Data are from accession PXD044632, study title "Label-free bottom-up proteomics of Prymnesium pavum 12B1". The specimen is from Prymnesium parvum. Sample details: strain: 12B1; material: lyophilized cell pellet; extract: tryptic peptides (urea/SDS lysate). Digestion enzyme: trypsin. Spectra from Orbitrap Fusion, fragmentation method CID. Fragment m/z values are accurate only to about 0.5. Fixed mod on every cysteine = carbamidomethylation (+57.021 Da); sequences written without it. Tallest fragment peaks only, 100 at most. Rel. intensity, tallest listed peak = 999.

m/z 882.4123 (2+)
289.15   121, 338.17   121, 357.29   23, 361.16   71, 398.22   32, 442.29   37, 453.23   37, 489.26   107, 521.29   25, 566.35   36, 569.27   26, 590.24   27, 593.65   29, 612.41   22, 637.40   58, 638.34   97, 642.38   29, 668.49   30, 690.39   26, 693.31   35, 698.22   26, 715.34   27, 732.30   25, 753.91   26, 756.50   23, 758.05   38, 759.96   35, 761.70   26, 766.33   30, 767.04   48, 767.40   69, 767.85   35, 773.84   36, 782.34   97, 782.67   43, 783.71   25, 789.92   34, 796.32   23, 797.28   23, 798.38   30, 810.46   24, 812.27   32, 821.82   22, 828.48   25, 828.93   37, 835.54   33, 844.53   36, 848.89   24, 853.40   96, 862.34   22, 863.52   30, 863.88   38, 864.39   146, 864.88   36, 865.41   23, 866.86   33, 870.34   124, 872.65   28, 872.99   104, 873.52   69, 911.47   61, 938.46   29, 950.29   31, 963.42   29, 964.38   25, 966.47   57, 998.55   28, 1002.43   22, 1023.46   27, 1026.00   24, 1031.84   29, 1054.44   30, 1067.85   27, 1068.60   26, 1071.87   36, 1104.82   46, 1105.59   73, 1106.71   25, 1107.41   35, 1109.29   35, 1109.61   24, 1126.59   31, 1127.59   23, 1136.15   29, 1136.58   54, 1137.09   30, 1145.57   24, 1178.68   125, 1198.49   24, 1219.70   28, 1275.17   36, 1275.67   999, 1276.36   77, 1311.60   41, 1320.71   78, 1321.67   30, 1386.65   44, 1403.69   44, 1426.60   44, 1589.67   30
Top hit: SLCQPPDLSEALDYR
Probability correct: 99%
Mass error: -5.4 ppm
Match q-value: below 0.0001
Taxon: Prymnesium parvum
Residues the ladder does not order: S1-L2, P6-D7
Peaks accounted for: y(2) (338.17) | b(3) (361.16) | y(3) (453.23) | b(4) (489.26) | y(4) (566.35) | b(5)-NH3 (569.27) | y(5) (637.40) | y(11)++ (638.34) | y(6) (766.33) | y(13)++ (782.34) | b(7) (798.38) | y(7) (853.40) | b(8) (911.47) | y(8) (966.47) | b(9) (998.55) | b(10)-H2O (1109.61) | y(10) (1178.68) | b(11) (1198.49) | y(11) (1275.67) | b(12) (1311.60) | y(12)-NH3 (1386.65) | y(12) (1403.69) | b(13) (1426.60) | b(14) (1589.67)